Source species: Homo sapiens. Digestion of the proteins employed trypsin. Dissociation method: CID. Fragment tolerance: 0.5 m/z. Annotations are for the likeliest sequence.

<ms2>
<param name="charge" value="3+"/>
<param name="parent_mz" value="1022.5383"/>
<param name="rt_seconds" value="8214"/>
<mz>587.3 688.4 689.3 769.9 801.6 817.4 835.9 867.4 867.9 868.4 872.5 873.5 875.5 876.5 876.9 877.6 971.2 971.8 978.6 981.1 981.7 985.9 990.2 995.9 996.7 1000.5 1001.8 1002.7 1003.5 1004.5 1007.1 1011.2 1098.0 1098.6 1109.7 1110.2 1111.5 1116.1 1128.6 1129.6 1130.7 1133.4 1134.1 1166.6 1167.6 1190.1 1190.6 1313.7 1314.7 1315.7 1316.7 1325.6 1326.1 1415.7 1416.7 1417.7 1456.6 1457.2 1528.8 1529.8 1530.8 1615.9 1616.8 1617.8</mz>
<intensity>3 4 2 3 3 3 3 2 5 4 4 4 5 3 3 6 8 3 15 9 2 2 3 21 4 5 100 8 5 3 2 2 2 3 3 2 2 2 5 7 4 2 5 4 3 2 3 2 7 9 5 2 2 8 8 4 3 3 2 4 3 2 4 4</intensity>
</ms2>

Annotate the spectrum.
587.3 is y5+; 688.4 is y6+ +T; 801.6 is y7+ +L; 872.5 is y8+ +A; 1000.5 is y9+ +Q; 1128.6 is y10+ +Q; 1314.7 is y11+ +W; 1415.7 is y12+ +T; 1528.8 is y13+ +L; 1615.9 is y14+ +S; 875.5 is b5+; 1166.6 is b7+ +QY; 1313.7 is b8+ +M[Oxidation]; 1111.5 is y10-NH3+; 1315.7 is y22-H2O++; 689.3 is y6+ 13C; 1167.6 is b7+ 13C; 1416.7 is y12+ 13C

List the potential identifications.
[TMTpro]-IINTEQYM[Oxidation]HSLTWQQALTGLLER (very strong, 99%)

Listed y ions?
y5, y6, y7, y8, y9, y10, y11, y12, y13 and y14.

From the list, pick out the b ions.
b5, b7 and b8.

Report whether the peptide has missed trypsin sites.
None.